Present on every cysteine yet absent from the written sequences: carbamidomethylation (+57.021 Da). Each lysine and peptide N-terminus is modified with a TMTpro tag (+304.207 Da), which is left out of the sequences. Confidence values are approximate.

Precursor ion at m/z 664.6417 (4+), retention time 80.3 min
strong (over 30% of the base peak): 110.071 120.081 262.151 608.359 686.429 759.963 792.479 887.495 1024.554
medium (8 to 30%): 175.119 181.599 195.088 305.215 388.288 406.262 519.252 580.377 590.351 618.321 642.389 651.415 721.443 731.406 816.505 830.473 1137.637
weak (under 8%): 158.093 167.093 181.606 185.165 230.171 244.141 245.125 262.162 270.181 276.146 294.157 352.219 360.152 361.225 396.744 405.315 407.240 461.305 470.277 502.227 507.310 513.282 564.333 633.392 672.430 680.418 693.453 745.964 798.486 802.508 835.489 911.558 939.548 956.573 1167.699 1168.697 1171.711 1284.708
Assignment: TTTLAFKFLHGVIVAADSR (secure)
Mods: only the fixed ones
Elemental formula: C110[13C]14H201N27[15N]4O32
Calculated monoisotopic mass: 2654.5405 Da
Error: -1.1 ppm
Explained intensity: 80%
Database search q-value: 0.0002
From protein: Proteasome subunit beta type-5 (Psmb5, O55234)
Protein positions: 60-78
Protein's organism: Mus musculus
Measured neutral mass: 2654.538 Da
Stretches of unproven order: A15-D17
Identified fragments: 110.071 (Imm-H); 120.081 (Imm-F); 158.093 (y1-NH3); 167.093 (internal-HG-CO); 175.119 (y1); 195.088 (internal-HG); 244.141 (y2-H2O); 245.125 (y2-NH3); 262.151 (y2); 270.181 (internal-GVI); 294.157 (internal-HGV); 305.215 (cleaved tag); 360.152 (y3-NH3); 406.262 (b1); 407.240 (internal-LHGV); 502.227 (y5-NH3); 507.310 (b2); 519.252 (y5); 580.377 (internal-FK); 608.359 (b3); 618.321 (y6); 642.389 (b12^3+); 651.415 (internal-AFK); 686.429 (b7^2+); 721.443 (b4); 731.406 (y7); 759.963 (b8^2+); 792.479 (b5); 798.486 (internal-AFKF); 816.505 (b9^2+); 830.473 (y8); 887.495 (y9); 911.558 (a6); 939.548 (b6); 1024.554 (y10); 1137.637 (y11); 1284.708 (y12)

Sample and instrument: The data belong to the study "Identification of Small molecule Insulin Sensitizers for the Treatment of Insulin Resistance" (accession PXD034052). Sample organism: Mus musculus. Cleaved with trypsin. Instrument: Orbitrap Eclipse, HCD.